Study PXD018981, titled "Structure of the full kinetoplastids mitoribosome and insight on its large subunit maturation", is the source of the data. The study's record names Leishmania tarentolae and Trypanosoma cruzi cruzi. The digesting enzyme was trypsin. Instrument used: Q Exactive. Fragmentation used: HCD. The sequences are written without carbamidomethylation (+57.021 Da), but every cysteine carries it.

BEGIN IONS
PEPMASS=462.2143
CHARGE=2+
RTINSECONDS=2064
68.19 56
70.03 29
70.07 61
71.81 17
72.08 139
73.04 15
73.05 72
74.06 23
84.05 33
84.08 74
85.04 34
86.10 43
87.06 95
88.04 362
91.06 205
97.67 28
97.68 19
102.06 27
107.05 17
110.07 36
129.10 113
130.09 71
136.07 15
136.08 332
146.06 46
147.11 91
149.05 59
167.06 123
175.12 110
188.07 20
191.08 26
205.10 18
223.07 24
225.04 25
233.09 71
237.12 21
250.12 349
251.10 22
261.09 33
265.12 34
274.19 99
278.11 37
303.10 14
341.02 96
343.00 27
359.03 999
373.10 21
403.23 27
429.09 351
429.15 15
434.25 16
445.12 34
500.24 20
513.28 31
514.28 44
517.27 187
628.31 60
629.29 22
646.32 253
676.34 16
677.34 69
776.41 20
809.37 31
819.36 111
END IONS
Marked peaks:
- 175.12: y1
- 274.19: y2
- 403.23: y3
- 517.27: y4
- 646.32: y5
- 809.37: y6
- 278.11: b2
- 500.24: y4-NH3
- 628.31: y5-H2O
- 629.29: y5-NH3
- 261.09: b2-NH3
- 87.06: a1
- 250.12: a2
- 72.08: imm. V
- 84.05: imm. E-H2O
- 102.06: imm. E
- 136.08: imm. Y
Best hit: NYENEVR (confidence 99%)
Modified residues: none | Molecular formula: C38H58N12O15 | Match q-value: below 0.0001 | Precursor neutral mass: 922.414 Da